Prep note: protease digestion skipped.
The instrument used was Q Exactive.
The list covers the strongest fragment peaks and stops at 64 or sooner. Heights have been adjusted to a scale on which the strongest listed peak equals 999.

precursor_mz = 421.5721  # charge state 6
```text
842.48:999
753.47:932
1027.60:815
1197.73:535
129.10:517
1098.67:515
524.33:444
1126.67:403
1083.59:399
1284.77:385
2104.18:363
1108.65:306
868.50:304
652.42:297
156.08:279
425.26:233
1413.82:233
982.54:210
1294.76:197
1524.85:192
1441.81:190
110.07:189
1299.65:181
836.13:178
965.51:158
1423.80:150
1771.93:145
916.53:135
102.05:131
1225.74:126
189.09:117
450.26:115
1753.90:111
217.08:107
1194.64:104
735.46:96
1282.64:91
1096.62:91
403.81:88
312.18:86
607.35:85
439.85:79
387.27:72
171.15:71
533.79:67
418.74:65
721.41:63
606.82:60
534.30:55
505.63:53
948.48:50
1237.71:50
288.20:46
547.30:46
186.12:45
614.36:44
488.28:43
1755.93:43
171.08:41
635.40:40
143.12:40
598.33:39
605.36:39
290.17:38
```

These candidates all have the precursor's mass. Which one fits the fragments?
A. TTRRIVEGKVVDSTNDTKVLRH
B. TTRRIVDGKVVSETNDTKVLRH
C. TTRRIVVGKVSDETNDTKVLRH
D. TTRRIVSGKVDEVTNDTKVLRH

Which one? B, TTRRIVDGKVVSETNDTKVLRH.

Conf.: 0.99
Matched peaks: [(102.05, "Imm-E"), (110.07, "Imm-H"), (156.08, "y1"), (186.12, "GK internal"), (189.09, "SE-CO internal"), (217.08, "SE internal"), (290.17, "y7^3"), (312.18, "y2"), (418.74, "parent-NH3^6"), (425.26, "y3"), (450.26, "b8^2"), (524.33, "y4"), (533.79, "y9-NH3^2"), (606.82, "y10^2"), (635.40, "y5-NH3"), (652.42, "y5"), (721.41, "b13^2"), (735.46, "y6-H2O"), (753.47, "y6"), (842.48, "b7"), (868.50, "y7"), (965.51, "y8-NH3"), (982.54, "y8"), (1027.60, "b9"), (1083.59, "y9"), (1098.67, "a10"), (1108.65, "b10-H2O"), (1126.67, "b10"), (1225.74, "b11"), (1282.64, "y11-NH3"), (1294.76, "b12-H2O"), (1299.65, "y11"), (1413.82, "a13"), (1423.80, "b13-H2O"), (1441.81, "b13"), (1524.85, "b14-H2O"), (1753.90, "b16-H2O"), (1771.93, "b16")]